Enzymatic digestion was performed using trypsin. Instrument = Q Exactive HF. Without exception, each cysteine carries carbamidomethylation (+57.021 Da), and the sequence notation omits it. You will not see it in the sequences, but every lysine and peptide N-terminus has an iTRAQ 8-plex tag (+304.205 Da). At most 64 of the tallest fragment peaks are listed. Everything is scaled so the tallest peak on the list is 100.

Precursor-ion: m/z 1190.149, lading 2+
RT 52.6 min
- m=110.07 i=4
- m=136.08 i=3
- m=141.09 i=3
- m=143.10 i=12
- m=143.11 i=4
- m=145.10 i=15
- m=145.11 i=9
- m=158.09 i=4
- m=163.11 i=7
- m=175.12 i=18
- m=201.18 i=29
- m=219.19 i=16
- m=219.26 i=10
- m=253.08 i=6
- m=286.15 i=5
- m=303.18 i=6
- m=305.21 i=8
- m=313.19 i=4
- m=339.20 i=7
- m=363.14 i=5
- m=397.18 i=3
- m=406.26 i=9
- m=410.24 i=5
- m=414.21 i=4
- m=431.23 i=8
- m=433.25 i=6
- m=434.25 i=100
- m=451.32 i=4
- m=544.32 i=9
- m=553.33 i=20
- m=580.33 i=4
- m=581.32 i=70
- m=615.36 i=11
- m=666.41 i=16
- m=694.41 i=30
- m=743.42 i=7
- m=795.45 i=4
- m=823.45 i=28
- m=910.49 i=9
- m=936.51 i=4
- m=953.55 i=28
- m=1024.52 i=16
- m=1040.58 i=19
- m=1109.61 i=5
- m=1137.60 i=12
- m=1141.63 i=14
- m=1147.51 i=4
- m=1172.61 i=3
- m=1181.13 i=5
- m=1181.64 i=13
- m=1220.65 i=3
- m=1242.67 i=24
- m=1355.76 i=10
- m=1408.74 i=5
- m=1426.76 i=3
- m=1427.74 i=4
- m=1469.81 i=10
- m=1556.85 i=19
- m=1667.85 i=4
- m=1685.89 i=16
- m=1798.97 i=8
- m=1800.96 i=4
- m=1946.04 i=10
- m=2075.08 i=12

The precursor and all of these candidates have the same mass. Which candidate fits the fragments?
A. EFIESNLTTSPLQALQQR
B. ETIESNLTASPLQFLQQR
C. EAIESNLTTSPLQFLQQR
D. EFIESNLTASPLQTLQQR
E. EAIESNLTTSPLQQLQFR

Option A. Matching b and y ions: 24 for A, 6 for B, 6 for C, 19 for D and 3 for E.

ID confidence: confident, 99%
Peak labels: 434.25 is b1, 581.32 is b2, 694.41 is b3, 823.45 is b4, 953.55 is y8, 1242.67 is y11, 553.33 is a2, 1556.85 is y14, 1040.58 is y9, 175.12 is y1, 1024.52 is b6, 1685.89 is y15, 666.41 is a3, 1141.63 is y10, 1181.64 is parent-NH3(2+), 1137.60 is b7, 615.36 is y5, 1946.04 is y17, 1469.81 is y13, 1355.76 is y12, 406.26 is a1, 544.32 is y4, 910.49 is b5, 305.21 is intact tag, 431.23 is y3, 1798.97 is y16, 743.42 is y6, 339.20 is int PLQ, 303.18 is y2, 410.24 is int PLQA, 286.15 is y2-NH3, 1408.74 is b10-H2O, 1181.13 is parent-H2O(2+), 1109.61 is a7, 795.45 is a4, 1667.85 is y15-H2O, 414.21 is y3-NH3, 936.51 is y8-NH3, 158.09 is y1-NH3, 313.19 is int LQA, 1426.76 is b10, 1220.65 is b8-H2O